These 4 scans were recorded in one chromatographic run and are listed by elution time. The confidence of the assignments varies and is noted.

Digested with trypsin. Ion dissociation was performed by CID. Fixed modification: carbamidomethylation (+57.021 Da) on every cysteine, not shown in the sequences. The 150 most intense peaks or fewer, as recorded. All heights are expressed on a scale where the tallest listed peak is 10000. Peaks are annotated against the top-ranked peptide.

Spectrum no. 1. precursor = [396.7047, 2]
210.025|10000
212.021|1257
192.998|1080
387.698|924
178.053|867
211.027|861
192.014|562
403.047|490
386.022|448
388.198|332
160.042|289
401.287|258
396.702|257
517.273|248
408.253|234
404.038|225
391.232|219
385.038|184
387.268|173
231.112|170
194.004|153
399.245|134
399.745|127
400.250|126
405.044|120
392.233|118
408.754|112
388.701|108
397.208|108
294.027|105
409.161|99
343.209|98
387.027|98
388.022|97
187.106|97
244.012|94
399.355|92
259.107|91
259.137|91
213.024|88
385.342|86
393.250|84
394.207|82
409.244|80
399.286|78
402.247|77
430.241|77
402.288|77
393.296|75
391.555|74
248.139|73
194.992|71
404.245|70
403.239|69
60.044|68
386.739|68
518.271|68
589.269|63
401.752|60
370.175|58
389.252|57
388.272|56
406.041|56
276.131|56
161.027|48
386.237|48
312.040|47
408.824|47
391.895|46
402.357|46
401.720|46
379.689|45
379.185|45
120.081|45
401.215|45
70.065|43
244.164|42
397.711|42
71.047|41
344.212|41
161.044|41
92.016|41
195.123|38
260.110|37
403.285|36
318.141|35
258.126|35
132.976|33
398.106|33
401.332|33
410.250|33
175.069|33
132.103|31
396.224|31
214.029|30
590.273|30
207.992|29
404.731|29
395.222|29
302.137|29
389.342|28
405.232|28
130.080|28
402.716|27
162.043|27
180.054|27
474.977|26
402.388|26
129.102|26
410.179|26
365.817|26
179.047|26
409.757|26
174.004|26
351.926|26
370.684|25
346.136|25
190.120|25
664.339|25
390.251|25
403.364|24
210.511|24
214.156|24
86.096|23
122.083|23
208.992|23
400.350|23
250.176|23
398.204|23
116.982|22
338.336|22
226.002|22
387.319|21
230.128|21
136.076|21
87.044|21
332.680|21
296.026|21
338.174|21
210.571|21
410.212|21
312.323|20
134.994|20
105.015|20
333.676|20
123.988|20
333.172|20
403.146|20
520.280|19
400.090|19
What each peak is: 60.044 Imm-S, 70.065 Imm-P, 120.081 Imm-F, 187.106 y2, 248.139 a2, 258.126 b2-H2O, 259.107 b2-NH3, 259.137 y5(2+), 260.110 b2-NH3 iso1, 276.131 b2, 332.680 y6(2+), 343.209 y3, 344.212 y3 iso1, 346.136 b3-NH3, 387.698 prec-H2O(2+), 388.198 prec-H2O(2+) iso1, 388.701 prec-H2O(2+) iso2, 396.702 prec(2+), 430.241 y4, 517.273 y5, 518.271 y5 iso1, 589.269 b5-NH3, 590.273 b5-NH3 iso1, 664.339 y6
Assignment: QFSSRPA, probability 55%

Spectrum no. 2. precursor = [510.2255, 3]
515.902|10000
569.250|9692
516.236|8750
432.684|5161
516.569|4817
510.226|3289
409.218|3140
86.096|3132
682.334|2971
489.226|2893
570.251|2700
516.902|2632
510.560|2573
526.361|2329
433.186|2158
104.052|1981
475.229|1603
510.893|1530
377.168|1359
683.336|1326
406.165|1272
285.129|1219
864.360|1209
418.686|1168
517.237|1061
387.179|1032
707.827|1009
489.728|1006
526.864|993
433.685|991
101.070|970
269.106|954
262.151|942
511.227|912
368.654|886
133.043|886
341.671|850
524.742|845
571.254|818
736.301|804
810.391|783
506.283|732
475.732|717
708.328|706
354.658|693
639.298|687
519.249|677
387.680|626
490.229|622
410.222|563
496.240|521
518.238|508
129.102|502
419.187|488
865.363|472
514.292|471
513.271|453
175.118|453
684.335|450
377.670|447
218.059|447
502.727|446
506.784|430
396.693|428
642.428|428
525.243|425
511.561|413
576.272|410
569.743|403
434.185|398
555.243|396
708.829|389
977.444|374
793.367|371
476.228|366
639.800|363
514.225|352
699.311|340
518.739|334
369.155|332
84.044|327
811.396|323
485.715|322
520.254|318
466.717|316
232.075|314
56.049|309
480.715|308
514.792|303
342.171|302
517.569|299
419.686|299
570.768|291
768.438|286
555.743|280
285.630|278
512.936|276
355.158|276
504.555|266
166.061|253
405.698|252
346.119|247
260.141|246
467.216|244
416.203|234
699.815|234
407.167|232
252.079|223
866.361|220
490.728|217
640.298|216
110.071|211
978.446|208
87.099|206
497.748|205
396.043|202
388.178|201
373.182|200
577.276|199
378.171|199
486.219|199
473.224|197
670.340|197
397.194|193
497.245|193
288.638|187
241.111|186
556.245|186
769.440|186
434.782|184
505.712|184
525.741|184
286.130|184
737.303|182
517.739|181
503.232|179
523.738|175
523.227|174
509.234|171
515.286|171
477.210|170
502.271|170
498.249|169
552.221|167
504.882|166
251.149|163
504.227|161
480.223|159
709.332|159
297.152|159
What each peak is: none made
Assignment: unidentified

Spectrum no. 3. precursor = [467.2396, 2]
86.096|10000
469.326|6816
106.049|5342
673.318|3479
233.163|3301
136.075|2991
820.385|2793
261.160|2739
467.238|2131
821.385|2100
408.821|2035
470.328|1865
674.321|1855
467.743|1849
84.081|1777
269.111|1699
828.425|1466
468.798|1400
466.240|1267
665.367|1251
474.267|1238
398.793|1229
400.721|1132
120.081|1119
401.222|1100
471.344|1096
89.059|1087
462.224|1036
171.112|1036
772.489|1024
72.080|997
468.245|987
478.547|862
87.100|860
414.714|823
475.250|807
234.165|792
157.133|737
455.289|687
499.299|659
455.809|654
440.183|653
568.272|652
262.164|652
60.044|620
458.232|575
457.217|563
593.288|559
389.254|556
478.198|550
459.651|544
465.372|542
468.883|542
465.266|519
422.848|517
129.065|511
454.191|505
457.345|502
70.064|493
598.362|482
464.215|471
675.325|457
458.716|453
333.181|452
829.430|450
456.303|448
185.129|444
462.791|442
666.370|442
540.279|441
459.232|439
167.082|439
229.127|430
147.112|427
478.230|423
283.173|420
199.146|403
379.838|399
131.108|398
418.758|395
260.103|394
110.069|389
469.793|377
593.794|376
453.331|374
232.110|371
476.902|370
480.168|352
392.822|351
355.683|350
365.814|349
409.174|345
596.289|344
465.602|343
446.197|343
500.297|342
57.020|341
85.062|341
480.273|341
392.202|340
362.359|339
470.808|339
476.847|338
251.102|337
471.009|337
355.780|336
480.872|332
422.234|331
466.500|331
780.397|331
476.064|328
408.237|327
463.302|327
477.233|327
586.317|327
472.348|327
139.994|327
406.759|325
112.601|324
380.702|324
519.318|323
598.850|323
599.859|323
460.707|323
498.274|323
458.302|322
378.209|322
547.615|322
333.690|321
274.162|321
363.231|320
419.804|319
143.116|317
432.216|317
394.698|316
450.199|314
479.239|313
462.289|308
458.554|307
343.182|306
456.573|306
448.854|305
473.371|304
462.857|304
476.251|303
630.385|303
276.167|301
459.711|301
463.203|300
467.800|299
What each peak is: 60.044 Imm-S, 84.081 Imm-K-NH3, 86.096 Imm-L/I, 87.100 Imm-L/I iso1, 106.049 y1, 120.081 Imm-F, 136.075 Imm-Y, 233.163 a2, 234.165 a2 iso1, 251.102 y2-H2O, 261.160 b2, 262.164 b2 iso1, 269.111 y2, 276.167 internal FK, 333.181 b5(2+), 389.254 b3, 414.714 b6(2+), 440.183 internal FEY, 458.232 prec-H2O(2+), 458.716 prec-NH3(2+), 467.238 prec(2+), 467.743 prec(2+) iso1, 468.245 prec(2+) iso2, 568.272 internal KFEY, 665.367 b5, 666.370 b5 iso1, 673.318 y5, 674.321 y5 iso1, 675.325 y5 iso2, 820.385 y6, 821.385 y6 iso1, 828.425 b6, 829.430 b6 iso1
Assignment: LFKFEYS, probability 80%

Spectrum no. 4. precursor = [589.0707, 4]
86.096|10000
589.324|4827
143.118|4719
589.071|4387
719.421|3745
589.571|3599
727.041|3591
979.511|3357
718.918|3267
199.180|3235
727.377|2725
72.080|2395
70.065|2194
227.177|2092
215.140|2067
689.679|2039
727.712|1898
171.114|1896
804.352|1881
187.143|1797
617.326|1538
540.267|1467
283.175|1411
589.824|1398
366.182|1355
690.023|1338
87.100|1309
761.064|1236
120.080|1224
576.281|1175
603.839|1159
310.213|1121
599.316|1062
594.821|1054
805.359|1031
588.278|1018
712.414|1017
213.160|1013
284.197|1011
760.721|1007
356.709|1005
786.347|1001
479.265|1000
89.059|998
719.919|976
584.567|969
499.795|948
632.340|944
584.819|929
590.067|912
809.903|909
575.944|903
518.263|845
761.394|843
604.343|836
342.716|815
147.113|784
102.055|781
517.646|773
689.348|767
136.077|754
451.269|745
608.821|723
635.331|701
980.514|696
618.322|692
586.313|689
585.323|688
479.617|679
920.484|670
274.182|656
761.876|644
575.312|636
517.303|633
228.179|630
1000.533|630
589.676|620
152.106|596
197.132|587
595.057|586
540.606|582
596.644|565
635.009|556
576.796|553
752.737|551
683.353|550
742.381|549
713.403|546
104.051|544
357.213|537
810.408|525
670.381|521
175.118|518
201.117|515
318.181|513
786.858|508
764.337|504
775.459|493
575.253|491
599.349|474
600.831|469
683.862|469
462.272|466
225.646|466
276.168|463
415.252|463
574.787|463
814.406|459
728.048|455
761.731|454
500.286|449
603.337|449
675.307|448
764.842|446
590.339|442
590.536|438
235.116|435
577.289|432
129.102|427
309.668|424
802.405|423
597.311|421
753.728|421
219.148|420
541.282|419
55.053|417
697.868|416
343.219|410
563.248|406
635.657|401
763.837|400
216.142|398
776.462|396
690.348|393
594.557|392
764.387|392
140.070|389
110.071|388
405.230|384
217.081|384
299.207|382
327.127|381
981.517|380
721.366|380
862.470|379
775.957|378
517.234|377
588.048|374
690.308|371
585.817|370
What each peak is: none made
Assignment: no reliable match